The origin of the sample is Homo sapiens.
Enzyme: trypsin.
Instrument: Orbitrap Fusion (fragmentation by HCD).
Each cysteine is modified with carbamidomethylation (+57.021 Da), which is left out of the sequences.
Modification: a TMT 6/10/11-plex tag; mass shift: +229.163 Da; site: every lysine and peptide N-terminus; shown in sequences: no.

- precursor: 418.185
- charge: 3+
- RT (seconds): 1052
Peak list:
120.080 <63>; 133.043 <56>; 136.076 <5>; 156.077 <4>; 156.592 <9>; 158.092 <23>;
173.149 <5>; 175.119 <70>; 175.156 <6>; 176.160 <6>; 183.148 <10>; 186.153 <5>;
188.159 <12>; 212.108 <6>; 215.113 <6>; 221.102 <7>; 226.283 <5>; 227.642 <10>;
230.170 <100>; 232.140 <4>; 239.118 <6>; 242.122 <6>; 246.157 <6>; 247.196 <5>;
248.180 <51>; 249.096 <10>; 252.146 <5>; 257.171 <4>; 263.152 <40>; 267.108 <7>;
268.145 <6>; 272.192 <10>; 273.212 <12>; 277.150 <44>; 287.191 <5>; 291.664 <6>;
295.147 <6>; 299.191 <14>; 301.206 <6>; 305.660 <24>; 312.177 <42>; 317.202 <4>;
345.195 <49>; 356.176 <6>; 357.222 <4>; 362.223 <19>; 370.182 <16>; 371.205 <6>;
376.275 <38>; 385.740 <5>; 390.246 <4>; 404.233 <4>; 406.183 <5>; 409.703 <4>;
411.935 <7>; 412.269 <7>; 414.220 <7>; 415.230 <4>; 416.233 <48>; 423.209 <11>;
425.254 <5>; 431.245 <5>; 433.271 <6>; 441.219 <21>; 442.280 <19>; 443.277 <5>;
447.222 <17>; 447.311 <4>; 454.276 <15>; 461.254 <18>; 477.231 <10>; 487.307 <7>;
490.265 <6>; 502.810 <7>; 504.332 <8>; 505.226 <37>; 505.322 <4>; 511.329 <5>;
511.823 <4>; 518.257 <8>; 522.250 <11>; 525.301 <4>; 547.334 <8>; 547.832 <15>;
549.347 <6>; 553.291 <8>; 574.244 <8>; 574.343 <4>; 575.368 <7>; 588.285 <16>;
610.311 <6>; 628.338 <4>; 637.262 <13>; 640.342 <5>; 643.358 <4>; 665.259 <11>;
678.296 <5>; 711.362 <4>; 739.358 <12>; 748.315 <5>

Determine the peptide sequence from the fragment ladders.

The precursor at m/z 418.185 with charge 3+ has a neutral mass of 1251.533 Da.

The y series goes from the C-terminus, and its starting value is water plus a proton (19.018):
y1 175.119: +156.101 = R
y2 312.177: +137.058 = H
y3 441.219: +129.042 = E
y4 588.285: +147.066 = F
y5 748.315: +160.030 = C(+57.02)
Mass difference, last y ion to MH+: 504.23 = a gap (could be C(+57.02) + D, after taking off the terminal +229.16, in either order)

Start at 1.007 (a proton) and follow the b series from the N-terminus:
b1 345.195: +344.188 = tentatively D, after taking off the terminal +229.16
b2 505.226: +160.031 = C(+57.02)
b3 665.259: +160.033 = C(+57.02)

The steps fix (344.188 Da)CCFEHR, where a mass stands for residues that they leave open.

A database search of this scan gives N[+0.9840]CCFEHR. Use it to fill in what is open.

[+229.1629]-N[+0.9840] accounts for the 344.188 gap (calc. 344.190).
Its calculated mass is 1251.533 Da, and the precursor gives 1251.533.

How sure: 99%
Peaks accounted for: 120.080: immonium F; 133.043: immonium C(cam); 156.592: y2(2+); 158.092: y1-NH3; 175.119: y1; 212.108: y3-H2O(2+); 230.170: whole tag; 295.147: y2-NH3; 312.177: y2; 317.202: a1; 345.195: b1; 423.209: y3-H2O; 441.219: y3; 477.231: a2; 505.226: b2; 588.285: y4; 637.262: a3; 665.259: b3; 748.315: y5